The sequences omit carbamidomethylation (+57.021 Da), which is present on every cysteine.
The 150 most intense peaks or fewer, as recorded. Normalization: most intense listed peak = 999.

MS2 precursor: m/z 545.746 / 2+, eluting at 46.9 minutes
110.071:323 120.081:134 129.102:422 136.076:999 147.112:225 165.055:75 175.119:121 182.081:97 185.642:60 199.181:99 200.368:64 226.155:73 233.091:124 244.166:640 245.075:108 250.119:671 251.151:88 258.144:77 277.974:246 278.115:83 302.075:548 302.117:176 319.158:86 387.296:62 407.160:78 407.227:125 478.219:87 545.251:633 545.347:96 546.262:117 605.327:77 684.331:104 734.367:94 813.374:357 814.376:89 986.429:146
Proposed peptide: NYENYYPK
Reliability: firm, 99%
Mods: none
Chemical formula: C51H67N11O16
Theoretical neutral mass: 1089.4767 Da
Explained intensity: 51%
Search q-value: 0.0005
What each peak is: 147.11 -> y1 | 244.17 -> y2 | 407.23 -> y3 | 684.33 -> y5 | 813.37 -> y6 | 278.12 -> b2 | 407.16 -> b3 | 129.10 -> y1-H2O | 226.16 -> y2-H2O | 250.12 -> a2 | 136.08 -> Y immonium | 814.38 -> y6 iso1

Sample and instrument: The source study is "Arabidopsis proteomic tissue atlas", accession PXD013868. Material from Arabidopsis thaliana was analysed. The sample: strain: Columbia-0; genotype: wild type. Peptides were produced with trypsin as the protease. Setup: Q Exactive HF, HCD.